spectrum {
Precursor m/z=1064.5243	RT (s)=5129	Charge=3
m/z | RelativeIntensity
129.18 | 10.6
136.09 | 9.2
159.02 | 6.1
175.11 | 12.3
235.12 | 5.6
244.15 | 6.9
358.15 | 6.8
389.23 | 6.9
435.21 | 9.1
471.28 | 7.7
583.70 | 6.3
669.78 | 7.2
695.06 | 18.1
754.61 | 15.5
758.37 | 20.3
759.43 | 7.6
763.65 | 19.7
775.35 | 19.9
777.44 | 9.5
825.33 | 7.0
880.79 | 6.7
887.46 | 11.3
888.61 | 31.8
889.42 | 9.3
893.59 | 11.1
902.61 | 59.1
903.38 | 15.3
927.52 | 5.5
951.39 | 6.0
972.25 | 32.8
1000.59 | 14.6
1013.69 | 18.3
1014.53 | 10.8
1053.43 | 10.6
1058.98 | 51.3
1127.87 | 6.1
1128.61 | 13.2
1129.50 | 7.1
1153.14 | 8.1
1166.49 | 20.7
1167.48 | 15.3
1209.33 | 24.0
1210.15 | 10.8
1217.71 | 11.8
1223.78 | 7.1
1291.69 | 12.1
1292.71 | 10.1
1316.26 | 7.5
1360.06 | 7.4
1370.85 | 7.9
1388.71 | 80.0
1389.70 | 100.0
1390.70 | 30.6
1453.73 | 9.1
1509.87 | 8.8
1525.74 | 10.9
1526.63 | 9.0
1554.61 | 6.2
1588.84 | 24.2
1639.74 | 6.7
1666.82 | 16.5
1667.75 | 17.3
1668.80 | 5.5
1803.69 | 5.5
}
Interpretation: YDRQPDYLDATGGTLHPYQLEGLNWLR (99%)
Monoisotopic mass: 3190.5472 Da; Cleavages seen: 16 of 26; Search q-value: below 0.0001; Observed mass: 3190.551 Da
Assigned peaks:
* 136.09 = Y immonium
* 159.02 = W immonium
* 175.11 = y1+
* 435.21 = b3+
* 583.70 = b9++
* 669.78 = b11++
* 695.06 = y11++
* 758.37 = y6+
* 759.43 = y6+ M+1
* 775.35 = b6+
* 777.44 = b14++
* 887.46 = y7+
* 893.59 = b16-H2O++
* 902.61 = b16++
* 927.52 = y16++
* 951.39 = b17++
* 972.25 = y25+++
* 1000.59 = y8+
* 1013.69 = y18++
* 1127.87 = y20++
* 1128.61 = y9+
* 1129.50 = y9+ M+1
* 1153.14 = b20++
* 1166.49 = b9+
* 1167.48 = b9+ M+1
* 1209.33 = y21++
* 1217.71 = b21++
* 1291.69 = y10+
* 1292.71 = y10+ M+1
* 1360.06 = b24++
* 1388.71 = y11+
* 1525.74 = y12+
* 1526.63 = y12+ M+1
* 1666.82 = b15+
* 1667.75 = b15+ M+1
* 1803.69 = b16+

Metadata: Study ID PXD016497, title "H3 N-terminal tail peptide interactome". This one is from Xenopus laevis. Conditions of this sample: material: egg extract; extract: biotinylated H3.3 N-terminal tail peptide pull-down, streptavidin beads. enzyme=trypsin. Spectra were recorded on Orbitrap Fusion using HCD fragmentation. Fragments were measured at unit resolution, so match them within 0.5 m/z.